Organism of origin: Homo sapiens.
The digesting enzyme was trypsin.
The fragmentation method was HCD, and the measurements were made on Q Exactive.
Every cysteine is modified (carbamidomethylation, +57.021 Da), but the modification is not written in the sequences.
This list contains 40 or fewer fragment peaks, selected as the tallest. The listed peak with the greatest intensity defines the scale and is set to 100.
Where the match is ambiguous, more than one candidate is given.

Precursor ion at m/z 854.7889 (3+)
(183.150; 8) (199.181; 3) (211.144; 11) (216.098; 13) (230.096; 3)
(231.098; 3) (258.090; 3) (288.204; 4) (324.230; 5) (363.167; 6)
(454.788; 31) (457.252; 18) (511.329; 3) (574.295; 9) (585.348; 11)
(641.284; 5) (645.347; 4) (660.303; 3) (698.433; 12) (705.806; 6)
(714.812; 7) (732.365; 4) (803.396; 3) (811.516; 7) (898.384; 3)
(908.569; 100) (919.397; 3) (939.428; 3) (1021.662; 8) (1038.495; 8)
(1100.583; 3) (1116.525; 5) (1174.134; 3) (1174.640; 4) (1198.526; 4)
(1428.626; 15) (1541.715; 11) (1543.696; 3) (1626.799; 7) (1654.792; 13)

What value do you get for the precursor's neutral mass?
Taking the proton mass 1.00728 off the m/z and then multiplying by 3 gives 2561.345 Da.

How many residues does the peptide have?
Residue count: 22.

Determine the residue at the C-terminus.
Arginine, symbol R.

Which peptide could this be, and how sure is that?
TNFFGTRDVCTELLPLIKPQGR
Match confidence: high, 99%

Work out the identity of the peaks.
- y4, 457.252
- y5, 585.348
- y6, 698.433
- y7, 811.516
- y8, 908.569
- y8^2+, 454.788
- y9, 1021.662
- y9^2+, 511.329
- y20^2+, 1174.134
- b2, 216.098
- b3, 363.167
- b8, 939.428
- b9, 1038.495
- b10, 1198.526
- b12, 1428.626
- b12^2+, 714.812
- b13, 1541.715
- b14, 1654.792
- b11-H2O^2+, 641.284
- b12-H2O^2+, 705.806
- a14, 1626.799
- LP-CO internal, 183.150
- LP internal, 211.144
- TE internal, 231.098
- LLP internal, 324.230
- y20^2+ iso1, 1174.640

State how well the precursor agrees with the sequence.
m/z calculated: 854.7881. Resulting error: +1.0 ppm.

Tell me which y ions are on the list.
y4, y5, y6, y7, y8, y9 and y20.